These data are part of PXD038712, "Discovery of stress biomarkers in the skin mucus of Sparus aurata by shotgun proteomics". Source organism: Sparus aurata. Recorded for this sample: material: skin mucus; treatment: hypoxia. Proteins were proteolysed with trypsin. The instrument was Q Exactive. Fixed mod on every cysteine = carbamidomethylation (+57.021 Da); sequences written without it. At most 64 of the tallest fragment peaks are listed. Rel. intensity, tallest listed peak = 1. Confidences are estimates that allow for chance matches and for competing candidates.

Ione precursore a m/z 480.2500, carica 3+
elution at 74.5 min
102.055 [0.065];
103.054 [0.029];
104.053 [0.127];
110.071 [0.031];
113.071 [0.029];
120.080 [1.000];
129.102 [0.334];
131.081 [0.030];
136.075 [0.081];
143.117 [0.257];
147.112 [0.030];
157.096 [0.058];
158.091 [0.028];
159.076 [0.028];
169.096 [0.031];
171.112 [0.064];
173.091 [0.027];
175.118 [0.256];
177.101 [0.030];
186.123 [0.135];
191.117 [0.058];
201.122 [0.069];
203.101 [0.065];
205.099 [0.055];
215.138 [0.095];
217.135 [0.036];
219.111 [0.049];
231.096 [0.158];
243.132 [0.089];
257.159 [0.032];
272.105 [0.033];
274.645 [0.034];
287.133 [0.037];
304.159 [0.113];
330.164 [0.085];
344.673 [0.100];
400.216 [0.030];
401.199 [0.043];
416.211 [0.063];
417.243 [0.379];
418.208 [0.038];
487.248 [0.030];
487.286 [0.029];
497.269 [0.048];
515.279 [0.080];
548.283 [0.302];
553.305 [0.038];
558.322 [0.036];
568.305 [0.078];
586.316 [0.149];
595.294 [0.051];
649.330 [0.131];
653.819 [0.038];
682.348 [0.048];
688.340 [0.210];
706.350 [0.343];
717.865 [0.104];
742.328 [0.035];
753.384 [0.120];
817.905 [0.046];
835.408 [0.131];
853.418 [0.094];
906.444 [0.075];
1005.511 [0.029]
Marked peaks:
- y1+, 175.118
- y2+, 304.159
- y3+, 417.243
- y4+, 548.283
- y4++, 274.645
- y5+, 649.330
- y6+, 706.350
- y7+, 853.418
- b2+, 186.123
- b4+, 416.211
- b5+, 515.279
- b6+, 586.316
- y1-NH3+, 158.091
- y2-NH3+, 287.133
- y3-NH3+, 400.216
- y6-H2O+, 688.340
- y6-H2O++, 344.673
- y7-H2O+, 835.408
- y7-H2O++, 418.208
- y8-H2O+, 906.444
- y9-H2O+, 1005.511
- y12-H2O++, 682.348
- b2-NH3+, 169.096
- b5-H2O+, 497.269
- b6-H2O+, 568.305
- a5+, 487.286
- a6+, 558.322
- internal GT-CO, 131.081
- internal VA-CO, 143.117
- internal GT, 159.076
- internal VA, 171.112
- internal AF-CO, 191.117
- internal TE-CO, 203.101
- internal LE-CO, 215.138
- internal AF, 219.111
- internal TE, 231.096
- internal LE, 243.132
- internal TEV, 330.164
- internal TEVA, 401.199
- E immonium, 102.055
- M immonium, 104.053
- F immonium, 120.080
Rank 1: GKTEVAFGTMLER
Assignment confidence: almost certain, 99%
Lower-ranked matches: -
Modified residues: none | Calculated monoisotopic mass: 1437.7286 Da | Cleavages seen: 10 of 12